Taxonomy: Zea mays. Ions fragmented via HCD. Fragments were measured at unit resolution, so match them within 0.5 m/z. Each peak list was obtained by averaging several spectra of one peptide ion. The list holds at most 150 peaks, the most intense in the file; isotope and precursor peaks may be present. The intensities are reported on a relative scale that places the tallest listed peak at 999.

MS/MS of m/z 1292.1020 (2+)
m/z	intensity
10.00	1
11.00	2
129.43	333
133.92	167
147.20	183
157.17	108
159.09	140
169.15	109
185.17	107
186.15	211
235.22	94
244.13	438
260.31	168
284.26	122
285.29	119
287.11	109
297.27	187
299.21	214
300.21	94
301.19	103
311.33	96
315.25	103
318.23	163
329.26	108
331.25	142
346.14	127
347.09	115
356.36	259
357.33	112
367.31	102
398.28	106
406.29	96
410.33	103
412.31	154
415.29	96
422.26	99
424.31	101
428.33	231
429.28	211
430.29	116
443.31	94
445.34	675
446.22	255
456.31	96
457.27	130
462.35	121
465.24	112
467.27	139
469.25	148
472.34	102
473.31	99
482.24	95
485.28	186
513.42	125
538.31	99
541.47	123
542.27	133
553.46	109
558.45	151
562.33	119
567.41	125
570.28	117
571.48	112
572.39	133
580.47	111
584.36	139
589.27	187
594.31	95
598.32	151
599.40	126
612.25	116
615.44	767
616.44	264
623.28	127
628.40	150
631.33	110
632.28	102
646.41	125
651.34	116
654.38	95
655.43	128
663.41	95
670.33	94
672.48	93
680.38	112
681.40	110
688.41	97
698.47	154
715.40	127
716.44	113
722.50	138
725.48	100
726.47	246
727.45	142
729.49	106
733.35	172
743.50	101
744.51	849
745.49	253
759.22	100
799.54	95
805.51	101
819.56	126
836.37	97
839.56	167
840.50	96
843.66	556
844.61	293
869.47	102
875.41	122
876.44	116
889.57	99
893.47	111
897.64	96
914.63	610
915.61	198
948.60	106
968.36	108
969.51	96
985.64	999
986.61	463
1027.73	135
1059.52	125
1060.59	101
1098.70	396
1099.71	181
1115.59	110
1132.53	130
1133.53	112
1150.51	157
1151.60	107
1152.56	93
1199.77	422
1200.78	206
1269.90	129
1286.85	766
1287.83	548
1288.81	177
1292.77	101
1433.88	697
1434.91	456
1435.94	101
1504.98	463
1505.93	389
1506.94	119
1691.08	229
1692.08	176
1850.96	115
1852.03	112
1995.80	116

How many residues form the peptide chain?
Residues: 24.

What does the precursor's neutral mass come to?
Neutral mass: 2582.189 Da; formula: (m/z − 1.00728) × 2.

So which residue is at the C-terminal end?
Lysine (K).

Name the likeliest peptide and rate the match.
DQGQC(cam)GSC(cam)WAFSTIAAVEGINAIK
Conf.: firm, 99%

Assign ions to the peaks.
y(10) 985.64
y(7) 744.51
y(6) 615.44
y(13) 1286.85
y(14) 1433.88
y(4) 445.34
y(9) 914.63
y(8) 843.66
y(13) isotope 1287.83
y(10) isotope 986.61
y(15) 1504.98
y(14) isotope 1434.91
b(2) 244.13
y(12) 1199.77
y(11) 1098.70
y(15) isotope 1505.93
y(8) isotope 844.61
y(6) isotope 616.44
y(4) isotope 446.22
y(7) isotope 745.49
y(7)-H2O 726.47
y(4)-NH3 428.33
y(16) 1691.08
b(4) 429.28
y(12) isotope 1200.78
y(9) isotope 915.61
b(5) 589.27
y(1) 147.20
y(11) isotope 1099.71
y(16) isotope 1692.08
b(7) 733.35
y(2) 260.31
b(10) 1150.51
b(4)-NH3 412.31
y(5) 558.45
y(3) 331.25
immonium W 159.09
b(10)-H2O 1132.53
b(7)-H2O 715.40
b(6) 646.41
b(3)-NH3 284.26
b(8)-H2O 875.41
y(17) 1850.96
y(17) isotope 1852.03
b(8) 893.47
b(10) isotope 1151.60
b(3) 301.19

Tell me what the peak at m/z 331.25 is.
m/z 331.25 represents y(3), namely the last 3 residues (AIK), charge 1+.

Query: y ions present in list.
y1, y2, y3, y4, y5, y6, y7, y8, y9, y10, y11, y12, y13, y14, y15, y16 and y17.

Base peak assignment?
The peak at m/z 985.64 belongs to y(10), i.e. the last 10 residues (AAVEGINAIK), charge 1+.